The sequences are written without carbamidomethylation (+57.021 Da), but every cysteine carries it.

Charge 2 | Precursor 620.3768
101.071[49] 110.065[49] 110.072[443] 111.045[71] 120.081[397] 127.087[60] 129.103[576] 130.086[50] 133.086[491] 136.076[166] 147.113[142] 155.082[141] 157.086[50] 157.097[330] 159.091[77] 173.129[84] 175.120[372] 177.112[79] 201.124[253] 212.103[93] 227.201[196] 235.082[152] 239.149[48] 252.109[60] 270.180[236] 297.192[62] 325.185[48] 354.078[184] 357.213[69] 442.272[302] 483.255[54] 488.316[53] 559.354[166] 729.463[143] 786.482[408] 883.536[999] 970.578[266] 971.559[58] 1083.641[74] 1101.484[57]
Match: GVLSPGGLASLLR
Assignment confidence: 0.99
Mods: none
Calculated monoisotopic mass: 1238.7347 Da
Explained intensity: 62%
Peak labels: 127.087 (PG-CO internal) | 129.103 (a2) | 155.082 (PG internal) | 157.097 (b2) | 173.129 (LS-CO internal) | 175.120 (y1) | 201.124 (LS internal) | 212.103 (PGG internal) | 270.180 (b3) | 325.185 (PGGL internal) | 357.213 (b4) | 442.272 (y9 2+) | 483.255 (PGGLAS internal) | 488.316 (y4) | 559.354 (y5) | 729.463 (y7) | 786.482 (y8) | 883.536 (y9) | 970.578 (y10) | 1083.641 (y11)

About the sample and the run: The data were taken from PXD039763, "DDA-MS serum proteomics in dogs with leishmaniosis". The material is from Canis lupus familiaris. Digestion enzyme: trypsin. Analysis was carried out on Q Exactive.